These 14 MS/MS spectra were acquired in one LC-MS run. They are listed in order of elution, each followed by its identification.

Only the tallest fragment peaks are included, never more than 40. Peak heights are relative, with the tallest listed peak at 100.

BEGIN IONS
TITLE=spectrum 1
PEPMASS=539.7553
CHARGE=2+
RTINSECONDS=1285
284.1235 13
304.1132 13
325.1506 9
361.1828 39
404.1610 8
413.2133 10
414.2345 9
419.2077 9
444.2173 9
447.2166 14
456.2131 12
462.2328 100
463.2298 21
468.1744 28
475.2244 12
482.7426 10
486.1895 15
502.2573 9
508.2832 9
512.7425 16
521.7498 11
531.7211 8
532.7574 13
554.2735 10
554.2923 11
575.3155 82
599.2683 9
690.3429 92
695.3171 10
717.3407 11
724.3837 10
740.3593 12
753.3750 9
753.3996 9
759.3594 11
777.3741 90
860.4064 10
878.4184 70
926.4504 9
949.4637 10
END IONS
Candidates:
- EATSDLTGER (0.99)
Fragment ions:
ion	m/z
y4	462.2328
y6	690.3429
y7	777.3741
y5	575.3155
y8	878.4184
y3	361.1828
b5-H2O	486.1895
internal TSD	304.1132
b3-H2O	284.1235
y7-H2O	759.3594
y8-H2O	860.4064
y9	949.4637
y4-H2O	444.2173
b6-H2O	599.2683

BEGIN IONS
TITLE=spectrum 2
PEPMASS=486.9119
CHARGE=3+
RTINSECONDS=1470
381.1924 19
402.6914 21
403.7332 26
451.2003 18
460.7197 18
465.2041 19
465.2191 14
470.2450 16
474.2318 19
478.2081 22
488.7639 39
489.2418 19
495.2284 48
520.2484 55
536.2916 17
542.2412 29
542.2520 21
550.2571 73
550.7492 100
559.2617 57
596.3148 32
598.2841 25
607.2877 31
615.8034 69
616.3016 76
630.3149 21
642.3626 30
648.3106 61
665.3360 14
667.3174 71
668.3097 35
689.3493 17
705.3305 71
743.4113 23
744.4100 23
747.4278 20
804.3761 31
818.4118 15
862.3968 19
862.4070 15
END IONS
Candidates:
- EVIQANHFSNGSR (0.99)
Fragment ions:
ion	m/z
y10-NH3 2+	550.7492
y11 2+ M+1	616.3016
y10-H2O 2+	550.2571
y6	667.3174
y11 2+	615.8034
y10 2+	559.2617
y5	520.2484
y9 2+	495.2284
y7	804.3761
y11-NH3 2+	607.2877
y7 2+	402.6914
y8-NH3 2+	451.2003
y12 2+	665.3360

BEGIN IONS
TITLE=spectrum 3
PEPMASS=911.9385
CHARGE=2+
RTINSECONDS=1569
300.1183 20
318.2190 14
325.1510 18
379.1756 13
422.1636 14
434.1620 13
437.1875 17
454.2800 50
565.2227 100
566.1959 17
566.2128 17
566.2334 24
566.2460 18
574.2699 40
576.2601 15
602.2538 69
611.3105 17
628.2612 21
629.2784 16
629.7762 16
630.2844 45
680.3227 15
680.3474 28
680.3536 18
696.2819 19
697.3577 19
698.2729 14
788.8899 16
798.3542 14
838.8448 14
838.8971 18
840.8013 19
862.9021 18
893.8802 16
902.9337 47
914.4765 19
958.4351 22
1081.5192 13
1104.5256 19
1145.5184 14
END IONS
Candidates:
- TFESHPIDQAGADHGIK (0.90)
Fragment ions:
ion	m/z
b5	602.2538
y4	454.2800
p-H2O 2+	902.9337
y7	697.3577
y12 2+	611.3105

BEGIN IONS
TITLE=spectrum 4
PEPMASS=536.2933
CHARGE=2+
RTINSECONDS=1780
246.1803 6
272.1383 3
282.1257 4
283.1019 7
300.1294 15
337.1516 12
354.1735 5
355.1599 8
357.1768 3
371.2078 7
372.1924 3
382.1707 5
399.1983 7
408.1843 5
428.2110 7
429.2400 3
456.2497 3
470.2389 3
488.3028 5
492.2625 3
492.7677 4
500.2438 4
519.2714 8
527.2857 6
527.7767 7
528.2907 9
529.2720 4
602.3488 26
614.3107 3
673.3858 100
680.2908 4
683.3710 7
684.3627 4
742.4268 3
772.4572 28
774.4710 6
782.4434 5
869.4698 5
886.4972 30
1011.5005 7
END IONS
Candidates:
- ANNVANELVK (0.99)
Fragment ions:
ion	m/z
y6	673.3858
y8	886.4972
y7	772.4572
y5	602.3488
b3	300.1294
internal ANEL	428.2110
b3-NH3	283.1019
p-NH3 2+	527.7767
b4	399.1983
p-H2O 2+	527.2857
y2	246.1803
y8-NH3	869.4698
y4	488.3028
b4-NH3	382.1707
b5	470.2389
internal NEL	357.1768
y9-NH3 2+	492.2625

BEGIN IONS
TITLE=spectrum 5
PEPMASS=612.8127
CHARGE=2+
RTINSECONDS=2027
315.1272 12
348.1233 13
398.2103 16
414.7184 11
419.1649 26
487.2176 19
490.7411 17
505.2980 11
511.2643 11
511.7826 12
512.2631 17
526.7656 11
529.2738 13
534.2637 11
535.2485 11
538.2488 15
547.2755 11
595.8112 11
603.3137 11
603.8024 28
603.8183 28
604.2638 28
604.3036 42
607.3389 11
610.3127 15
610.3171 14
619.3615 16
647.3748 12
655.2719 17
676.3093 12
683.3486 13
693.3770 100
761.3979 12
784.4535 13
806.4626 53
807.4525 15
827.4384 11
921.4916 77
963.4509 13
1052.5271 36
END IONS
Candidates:
- ATMDISTGSLTK (0.90)
Fragment ions:
ion	m/z
y7	693.3770
y9	921.4916
y8	806.4626
p-NH3 2+	604.3036
y10	1052.5271
p-H2O 2+	603.8024
b4	419.1649
internal TMD	348.1233
y10 2+	526.7656
y5	505.2980

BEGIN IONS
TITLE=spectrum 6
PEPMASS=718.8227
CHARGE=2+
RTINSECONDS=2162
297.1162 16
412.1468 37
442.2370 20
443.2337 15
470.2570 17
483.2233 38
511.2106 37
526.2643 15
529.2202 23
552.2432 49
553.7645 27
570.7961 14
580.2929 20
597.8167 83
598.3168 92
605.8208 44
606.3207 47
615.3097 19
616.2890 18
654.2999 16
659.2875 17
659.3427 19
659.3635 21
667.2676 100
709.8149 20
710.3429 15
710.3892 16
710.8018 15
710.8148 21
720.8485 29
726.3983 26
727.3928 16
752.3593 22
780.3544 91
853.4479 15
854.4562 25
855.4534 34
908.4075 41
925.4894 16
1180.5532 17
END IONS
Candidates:
- EQGDVQIDFDDR (0.90)
Fragment ions:
ion	m/z
y5	667.2676
y6	780.3544
y4	552.2432
y7	908.4075
b5-H2O	511.2106
b4-H2O	412.1468
b5	529.2202
b7-H2O	752.3593
p-H2O 2+	709.8149
b3-H2O	297.1162
y11 2+	654.2999

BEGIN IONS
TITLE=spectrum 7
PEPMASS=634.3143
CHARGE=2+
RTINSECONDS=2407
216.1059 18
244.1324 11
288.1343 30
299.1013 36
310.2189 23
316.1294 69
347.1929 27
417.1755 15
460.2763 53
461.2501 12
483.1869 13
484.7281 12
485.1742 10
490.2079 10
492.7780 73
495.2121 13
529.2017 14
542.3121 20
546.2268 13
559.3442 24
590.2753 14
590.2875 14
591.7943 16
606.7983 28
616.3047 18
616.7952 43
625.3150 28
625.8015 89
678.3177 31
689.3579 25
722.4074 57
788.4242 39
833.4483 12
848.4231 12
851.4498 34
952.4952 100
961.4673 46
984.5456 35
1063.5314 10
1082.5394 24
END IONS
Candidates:
- WETEYVLAEK (0.99)
Fragment ions:
ion	m/z
y8	952.4952
p-NH3 2+	625.8015
b2	316.1294
y6	722.4074
y4	460.2763
y7	851.4498
a2	288.1343
p-H2O 2+	625.3150
y3	347.1929
y5	559.3442
y5-NH3	542.3121
b3	417.1755
y7-H2O	833.4483
y9-H2O	1063.5314

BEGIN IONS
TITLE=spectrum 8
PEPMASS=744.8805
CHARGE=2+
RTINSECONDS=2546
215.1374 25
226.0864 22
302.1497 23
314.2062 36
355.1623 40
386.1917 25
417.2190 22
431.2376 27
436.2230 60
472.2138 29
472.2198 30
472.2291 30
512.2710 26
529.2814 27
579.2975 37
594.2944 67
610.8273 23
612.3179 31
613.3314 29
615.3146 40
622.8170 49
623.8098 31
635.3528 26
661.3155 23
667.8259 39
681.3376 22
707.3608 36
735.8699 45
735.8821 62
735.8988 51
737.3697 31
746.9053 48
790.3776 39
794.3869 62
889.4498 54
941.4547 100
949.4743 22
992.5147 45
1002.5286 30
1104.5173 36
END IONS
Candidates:
- TLVAYFSATGTTEK (0.90)
Fragment ions:
ion	m/z
y9	941.4547
y8	794.3869
p-H2O 2+	735.8821
y7	707.3608
b3	314.2062
y10	1104.5173
b2	215.1374

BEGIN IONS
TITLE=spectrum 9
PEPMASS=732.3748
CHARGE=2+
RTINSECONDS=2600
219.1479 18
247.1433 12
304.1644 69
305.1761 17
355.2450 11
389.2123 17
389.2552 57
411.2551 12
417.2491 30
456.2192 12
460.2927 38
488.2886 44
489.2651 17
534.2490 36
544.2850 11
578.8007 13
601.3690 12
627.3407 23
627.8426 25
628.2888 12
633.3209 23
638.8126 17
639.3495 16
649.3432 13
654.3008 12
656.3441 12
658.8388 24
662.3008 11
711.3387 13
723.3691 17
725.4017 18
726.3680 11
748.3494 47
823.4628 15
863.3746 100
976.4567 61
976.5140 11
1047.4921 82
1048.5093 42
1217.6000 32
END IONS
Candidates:
- FVGLALDDVNESGK (0.99)
Fragment ions:
ion	m/z
y8	863.3746
y10	1047.4921
b3	304.1644
y9	976.4567
a4	389.2552
y7	748.3494
b5	488.2886
a5	460.2927
y5	534.2490
y12	1217.6000
b4	417.2491
y13 2+	658.8388
y6	633.3209
a2	219.1479
p-H2O 2+	723.3691
b2	247.1433
b6	601.3690

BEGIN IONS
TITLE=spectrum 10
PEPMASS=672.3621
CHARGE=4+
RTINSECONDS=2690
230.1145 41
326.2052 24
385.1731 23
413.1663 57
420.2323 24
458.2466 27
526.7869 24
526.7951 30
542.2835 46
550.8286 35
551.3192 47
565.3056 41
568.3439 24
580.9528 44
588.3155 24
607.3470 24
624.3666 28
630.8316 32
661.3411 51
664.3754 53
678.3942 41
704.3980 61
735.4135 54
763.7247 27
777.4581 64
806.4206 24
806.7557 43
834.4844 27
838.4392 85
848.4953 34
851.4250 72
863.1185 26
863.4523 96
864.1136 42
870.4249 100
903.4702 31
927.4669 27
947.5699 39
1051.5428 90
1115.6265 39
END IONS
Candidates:
- VAVQSLHVIPGEEYLSLM[Oxidation]NTDVKK (0.90)
Fragment ions:
ion	m/z
y15 2+	870.4249
y9	1051.5428
y7	851.4250
y6	704.3980
internal PGEE	413.1663
b7	735.4135
b11 2+	551.3192
y21 3+ M+1	806.7557
b9	947.5699
y20 3+	763.7247
b8	834.4844
y23 3+	863.1185
y21 3+	806.4206

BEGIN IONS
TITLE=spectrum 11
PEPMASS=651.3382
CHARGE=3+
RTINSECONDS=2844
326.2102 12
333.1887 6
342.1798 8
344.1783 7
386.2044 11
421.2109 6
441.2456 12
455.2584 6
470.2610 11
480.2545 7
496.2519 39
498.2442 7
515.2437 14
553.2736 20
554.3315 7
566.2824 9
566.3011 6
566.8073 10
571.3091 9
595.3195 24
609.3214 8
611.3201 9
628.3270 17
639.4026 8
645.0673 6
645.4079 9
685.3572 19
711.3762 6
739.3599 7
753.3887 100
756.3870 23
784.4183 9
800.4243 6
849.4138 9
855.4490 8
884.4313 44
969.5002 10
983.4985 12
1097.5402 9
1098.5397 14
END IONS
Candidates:
- GQVTELGAVNVMTGVYTGR (0.99)
Fragment ions:
ion	m/z
y7	753.3887
y8	884.4313
y4	496.2519
y5	595.3195
b8	756.3870
b7	685.3572
b6	628.3270
b5	515.2437
y9	983.4985
b4	386.2044
b10	969.5002
y10	1097.5402
internal GAVN	342.1798
b9	855.4490
b8-NH3	739.3599
internal TGVY	421.2109
y3	333.1887

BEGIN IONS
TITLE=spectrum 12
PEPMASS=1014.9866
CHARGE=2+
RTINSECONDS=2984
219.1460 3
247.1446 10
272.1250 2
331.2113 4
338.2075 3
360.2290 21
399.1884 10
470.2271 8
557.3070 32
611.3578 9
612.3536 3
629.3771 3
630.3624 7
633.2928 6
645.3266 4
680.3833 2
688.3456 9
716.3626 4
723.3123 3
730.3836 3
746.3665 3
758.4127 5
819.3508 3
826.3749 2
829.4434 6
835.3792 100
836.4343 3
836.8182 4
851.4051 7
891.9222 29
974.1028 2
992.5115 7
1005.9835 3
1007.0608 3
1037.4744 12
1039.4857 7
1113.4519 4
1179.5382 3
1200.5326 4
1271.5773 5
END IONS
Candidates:
- FVIPTAEAYGEYMPEGVR (0.99)
Fragment ions:
ion	m/z
y15 2+	835.3792
y5	557.3070
y16 2+	891.9222
b3	360.2290
y9	1037.4744
internal PTAE	399.1884
b2	247.1446
y6	688.3456
b6-H2O	611.3578
internal PTAEA	470.2271
y7	851.4051
b9	992.5115
b8	829.4434
internal PTAEAY	633.2928
y11	1271.5773
b7	758.4127
y3	331.2113
y10	1200.5326
b6	629.3771
a2	219.1460
p-H2O 2+	1005.9835
y15-H2O 2+	826.3749
internal AEA	272.1250

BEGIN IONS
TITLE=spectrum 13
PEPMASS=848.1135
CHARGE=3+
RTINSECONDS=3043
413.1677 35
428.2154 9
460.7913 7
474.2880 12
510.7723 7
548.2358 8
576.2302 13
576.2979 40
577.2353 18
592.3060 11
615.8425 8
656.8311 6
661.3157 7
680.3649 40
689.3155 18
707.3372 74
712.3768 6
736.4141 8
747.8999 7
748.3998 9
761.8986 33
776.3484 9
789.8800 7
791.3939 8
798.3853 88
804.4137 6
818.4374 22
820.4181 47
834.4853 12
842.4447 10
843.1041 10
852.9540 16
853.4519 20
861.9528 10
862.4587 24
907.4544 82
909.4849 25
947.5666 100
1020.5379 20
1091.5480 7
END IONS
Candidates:
- VAVQSLHVIPGEEYLSLMNTDVK (0.90)
Fragment ions:
ion	m/z
b9	947.5666
y14 2+	798.3853
y8	907.4544
y6	707.3372
y7	820.4181
b13 2+	680.3649
y5	576.2979
internal PGEE	413.1677
b14 2+	761.8986
b17-H2O 2+	909.4849
b15 2+	818.4374
y9	1020.5379
b16-NH3 2+	853.4519
internal PGEEYL	689.3155
b16-H2O 2+	852.9540
internal PGEEY	576.2302
b8	834.4853
b9 2+	474.2880
y10 2+	592.3060
b16 2+	861.9528
p-NH3 3+	842.4447
b12 2+	615.8425
y14-NH3 2+	789.8800
y9 2+	510.7723
b20 2+	1091.5480
y11 2+	656.8311

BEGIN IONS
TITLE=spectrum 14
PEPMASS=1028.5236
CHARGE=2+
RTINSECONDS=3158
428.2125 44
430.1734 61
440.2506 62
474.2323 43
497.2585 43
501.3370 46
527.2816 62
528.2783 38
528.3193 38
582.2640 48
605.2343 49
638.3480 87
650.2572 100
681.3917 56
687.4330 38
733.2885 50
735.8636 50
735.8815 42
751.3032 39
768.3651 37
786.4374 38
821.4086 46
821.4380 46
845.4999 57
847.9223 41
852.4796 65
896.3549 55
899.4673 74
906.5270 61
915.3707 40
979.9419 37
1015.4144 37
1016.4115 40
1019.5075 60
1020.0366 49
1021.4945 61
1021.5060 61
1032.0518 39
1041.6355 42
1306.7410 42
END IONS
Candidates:
- GDAWGYTYTPVASSVLAGLK (0.90)
Fragment ions:
ion	m/z
b6	650.2572
b4	430.1734
p-H2O 2+	1019.5075
y9	845.4999
b8-H2O	896.3549
b7-H2O	733.2885
y5	501.3370
y11	1041.6355
b9 M+1	1016.4115
b7	751.3032
y7	687.4330
b9	1015.4144

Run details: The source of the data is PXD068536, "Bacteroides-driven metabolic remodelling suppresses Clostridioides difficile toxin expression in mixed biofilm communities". Taxon: Phocaeicola dorei CL02T00C15. The study asks how Bacteroides species change Clostridioides difficile toxin expression in mixed biofilms. Proteomics compares Phocaeicola (Bacteroides) dorei biofilms grown alone with biofilms co-cultured with C. difficile, three biological replicates each. Conditions of this sample: strain: CL02T00C15; medium: SAB+ broth. The enzyme used for digestion was trypsin. The mass spectrometer used for acquisition was timsTOF Pro.